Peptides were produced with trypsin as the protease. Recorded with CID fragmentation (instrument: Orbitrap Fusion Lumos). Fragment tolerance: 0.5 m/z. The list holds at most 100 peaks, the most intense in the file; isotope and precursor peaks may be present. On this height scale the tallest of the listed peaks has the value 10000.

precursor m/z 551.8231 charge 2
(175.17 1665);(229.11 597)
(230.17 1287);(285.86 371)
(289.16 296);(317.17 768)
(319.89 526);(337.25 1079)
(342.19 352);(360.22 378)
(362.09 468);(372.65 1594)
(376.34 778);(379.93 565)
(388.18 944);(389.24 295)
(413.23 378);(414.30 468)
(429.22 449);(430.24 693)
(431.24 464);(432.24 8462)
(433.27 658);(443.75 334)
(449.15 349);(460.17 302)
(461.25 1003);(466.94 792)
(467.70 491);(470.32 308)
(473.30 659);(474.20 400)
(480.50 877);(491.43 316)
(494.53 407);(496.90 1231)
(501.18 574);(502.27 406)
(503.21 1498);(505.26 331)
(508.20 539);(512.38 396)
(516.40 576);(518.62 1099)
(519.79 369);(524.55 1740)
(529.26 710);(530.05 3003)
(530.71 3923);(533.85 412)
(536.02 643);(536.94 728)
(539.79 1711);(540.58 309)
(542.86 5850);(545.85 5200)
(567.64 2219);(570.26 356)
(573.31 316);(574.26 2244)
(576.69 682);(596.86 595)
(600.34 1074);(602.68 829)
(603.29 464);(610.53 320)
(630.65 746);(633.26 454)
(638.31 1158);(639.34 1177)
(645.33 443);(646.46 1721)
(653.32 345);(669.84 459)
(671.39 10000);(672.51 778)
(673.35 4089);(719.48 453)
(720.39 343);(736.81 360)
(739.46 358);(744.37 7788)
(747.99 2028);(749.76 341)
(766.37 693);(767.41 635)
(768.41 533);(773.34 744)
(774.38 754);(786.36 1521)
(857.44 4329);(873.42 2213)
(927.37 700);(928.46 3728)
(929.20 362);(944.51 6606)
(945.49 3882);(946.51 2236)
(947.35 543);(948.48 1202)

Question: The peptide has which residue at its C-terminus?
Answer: Arginine (R).

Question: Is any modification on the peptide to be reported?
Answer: Yes. Reportable: a TMT 6/10/11-plex tag on the N-terminus.

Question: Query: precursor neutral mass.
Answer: The m/z less the proton mass (1.00728), all multiplied by 2, is 1101.632 Da.

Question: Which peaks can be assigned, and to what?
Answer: 175.17: y1, 430.24: y4, 529.26: y5, 600.34: y6, 671.39: y7, 786.36: y8, 317.17: b1, 432.24: b2, 503.21: b3, 574.26: b4, 673.35: b5, 744.37: b6, 857.44: b7, 928.46: b8, 229.11: y2-NH3, 342.19: y3-NH3, 413.23: y4-NH3, 289.16: a1, 542.86: precursor-H2O^2, 433.27: b2 M+1, 672.51: y7 M+1

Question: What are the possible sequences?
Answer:
* [TMT6plex]-SDAAVAIAR 99%